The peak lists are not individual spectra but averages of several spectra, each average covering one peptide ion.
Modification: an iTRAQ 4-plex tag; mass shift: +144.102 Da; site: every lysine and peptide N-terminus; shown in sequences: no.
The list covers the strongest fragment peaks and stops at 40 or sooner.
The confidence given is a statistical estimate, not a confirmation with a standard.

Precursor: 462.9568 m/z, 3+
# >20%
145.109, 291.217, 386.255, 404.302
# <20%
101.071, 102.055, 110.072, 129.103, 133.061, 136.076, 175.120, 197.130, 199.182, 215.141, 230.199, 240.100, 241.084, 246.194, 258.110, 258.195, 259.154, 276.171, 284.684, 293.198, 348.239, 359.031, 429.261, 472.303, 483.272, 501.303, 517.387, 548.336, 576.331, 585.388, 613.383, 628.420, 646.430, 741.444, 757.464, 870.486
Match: IQNIQELLK (secure)
Calculated monoisotopic mass: 1385.8486 Da; Backbone bonds with an ion: 7 of 8
Interpreted peaks:
101.07 imm(Q)
102.06 imm(E)
145.11 tag ion
230.20 a(1)
240.10 int(QE-H2O)
258.11 int(QE)
258.20 b(1)
291.22 y(1)
386.26 b(2)
404.30 y(2)
472.30 a(3)
483.27 b(3)-NH3
517.39 y(3)
585.39 a(4)
613.38 b(4)
628.42 y(4)-H2O
646.43 y(4)
741.44 b(5)
757.46 y(5)-NH3
870.49 b(6)

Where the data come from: The material is from Plasmodium falciparum. Fragmentation = HCD.